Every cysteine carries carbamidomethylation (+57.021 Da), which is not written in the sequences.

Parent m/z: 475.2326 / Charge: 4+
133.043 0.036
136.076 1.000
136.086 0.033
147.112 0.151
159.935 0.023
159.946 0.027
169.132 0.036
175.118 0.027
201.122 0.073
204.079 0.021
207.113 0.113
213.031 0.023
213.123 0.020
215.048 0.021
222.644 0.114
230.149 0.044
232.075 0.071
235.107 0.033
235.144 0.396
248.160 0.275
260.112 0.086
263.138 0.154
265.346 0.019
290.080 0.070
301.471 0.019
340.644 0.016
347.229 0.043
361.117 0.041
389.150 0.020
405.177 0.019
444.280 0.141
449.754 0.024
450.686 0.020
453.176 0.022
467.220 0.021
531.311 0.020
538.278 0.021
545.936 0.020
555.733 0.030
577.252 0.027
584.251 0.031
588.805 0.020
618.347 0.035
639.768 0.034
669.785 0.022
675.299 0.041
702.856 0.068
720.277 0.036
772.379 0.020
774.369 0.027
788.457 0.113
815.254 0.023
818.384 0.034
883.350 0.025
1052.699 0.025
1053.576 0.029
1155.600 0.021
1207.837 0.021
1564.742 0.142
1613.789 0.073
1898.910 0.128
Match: VYACEVTHQGLSSPVTK and a sodium ion in place of a proton (+21.982 Da), position not fixed by the fragments (very likely, 90%)
Marked peaks: 136.076 [imm. Y] | 235.144 [a2] | 248.160 [y2] | 263.138 [b2] | 147.112 [y1] | 1564.742 [y14] | 444.280 [y4] | 222.644 [y4++] | 788.457 [y8] | 207.113 [internal YA-CO] | 201.122 [internal VT] | 232.075 [internal AC] | 702.856 [y13++] | 230.149 [y2-H2O] | 347.229 [y3] | 675.299 [b12-H2O++] | 133.043 [imm. C(cam)] | 618.347 [y6] | 818.384 [y15++] | 235.107 [internal YA] | 584.251 [b10++] | 555.733 [b9++] | 1053.576 [y10] | 774.369 [y14-NH3++] | 449.754 [y9-H2O++] | 204.079 [internal AC-CO] | 531.311 [y5] | 545.936 [y15+++]

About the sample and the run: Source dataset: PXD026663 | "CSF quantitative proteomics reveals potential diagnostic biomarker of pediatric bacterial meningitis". Sample origin: Homo sapiens. CSF 50 ul, RapigestSF denaturation, DTT reduction, IAM alkylation, overnight trypsin digestion, desalting; nanoLC (EASY-nLC 1000) Q Exactive Plus, 120 min gradient, DDA HCD. The sample: material: cerebrospinal fluid. Digested with trypsin. The peak lists were processed by MaxQuant, which moves fragments of known charge to their 1+ m/z.